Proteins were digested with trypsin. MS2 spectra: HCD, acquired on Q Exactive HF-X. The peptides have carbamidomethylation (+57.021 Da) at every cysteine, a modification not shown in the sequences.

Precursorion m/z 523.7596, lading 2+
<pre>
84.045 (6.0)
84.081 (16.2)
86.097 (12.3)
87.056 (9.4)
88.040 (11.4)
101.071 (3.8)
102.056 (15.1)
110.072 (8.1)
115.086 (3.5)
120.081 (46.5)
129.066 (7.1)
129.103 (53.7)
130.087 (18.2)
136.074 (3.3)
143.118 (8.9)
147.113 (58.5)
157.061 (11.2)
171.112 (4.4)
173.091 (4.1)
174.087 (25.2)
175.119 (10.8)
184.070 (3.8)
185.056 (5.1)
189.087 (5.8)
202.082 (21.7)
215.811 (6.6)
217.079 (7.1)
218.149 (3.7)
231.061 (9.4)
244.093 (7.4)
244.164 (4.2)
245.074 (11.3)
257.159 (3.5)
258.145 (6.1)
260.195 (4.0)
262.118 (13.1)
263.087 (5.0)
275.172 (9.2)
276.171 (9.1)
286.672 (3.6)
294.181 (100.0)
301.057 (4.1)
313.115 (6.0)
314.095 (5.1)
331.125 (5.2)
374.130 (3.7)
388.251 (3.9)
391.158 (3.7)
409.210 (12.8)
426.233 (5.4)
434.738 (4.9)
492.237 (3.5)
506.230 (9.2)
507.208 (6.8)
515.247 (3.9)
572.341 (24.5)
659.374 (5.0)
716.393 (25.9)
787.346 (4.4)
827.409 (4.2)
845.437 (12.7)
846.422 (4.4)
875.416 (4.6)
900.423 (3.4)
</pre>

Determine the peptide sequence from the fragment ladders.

Precursor at m/z 523.7596 and 2+, hence neutral mass 1045.505 Da.

Take water plus a proton (19.018) as the start and read the y series from the C-terminus:
y1 147.113: +128.095 = K
y2 275.172: +128.059 = Q
y3 388.251: +113.079 = L/I
y5 572.341: +184.090 = possibly P + S
y6 659.374: +87.033 = S
y7 716.393: +57.019 = G
y8 845.437: +129.044 = E
Gap between the last y ion and the whole peptide (MH+): 201.07 = possibly N + S

b ladder, starting at 1.007 for a proton, read from the N-terminus:
b2 202.082: +201.075 = possibly N + S
b3 331.125: +129.043 = E

From these steps alone: [201.075]EGS[184.090]LQK. Mass does not tell L from I, so L stands for either.

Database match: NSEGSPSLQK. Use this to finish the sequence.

NS weighs 201.075, for the gap of 201.075.
PS weighs 184.085, for the gap of 184.090.
Whole peptide: calculated 1045.504 Da, measured 1045.505.

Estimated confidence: 0.99
Assigned peaks: immonium E-H2O at 84.05; immonium K-NH3 at 84.08; immonium L/I at 86.10; a1 at 87.06; immonium Q at 101.07; immonium E at 102.06; y1-H2O at 129.10; y1-NH3 at 130.09; y1 at 147.11; a2 at 174.09; b2-H2O at 184.07; b2-NH3 at 185.06; b2 at 202.08; y2-H2O at 257.16; y2-NH3 at 258.15; y2 at 275.17; y5++ at 286.67; b3-H2O at 313.12; b3-NH3 at 314.10; b3 at 331.13; y3 at 388.25; PSLQ internal at 426.23; precursor-NH3++ at 515.25; y5 at 572.34; y6 at 659.37; y7 at 716.39; y8 at 845.44